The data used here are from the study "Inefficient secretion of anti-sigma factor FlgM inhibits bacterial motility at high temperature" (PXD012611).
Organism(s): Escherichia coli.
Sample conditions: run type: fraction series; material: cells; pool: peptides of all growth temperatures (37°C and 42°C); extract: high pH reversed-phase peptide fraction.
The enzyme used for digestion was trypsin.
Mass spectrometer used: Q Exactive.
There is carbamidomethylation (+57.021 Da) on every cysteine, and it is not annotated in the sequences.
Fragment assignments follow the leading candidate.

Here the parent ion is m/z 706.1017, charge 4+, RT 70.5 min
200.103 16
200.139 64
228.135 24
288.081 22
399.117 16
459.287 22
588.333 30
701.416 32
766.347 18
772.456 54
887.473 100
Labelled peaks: [(200.103, "int. AQ"), (200.139, "a2"), (228.135, "b2"), (288.081, "int. GDD"), (459.287, "y4"), (588.333, "y5"), (701.416, "y6"), (772.456, "y7"), (887.473, "y8")]
Putative peptide: QVIDDAAAHLSEVAQGDDVDAIEQAIK (60%)
Measured neutral mass: 2820.378 Da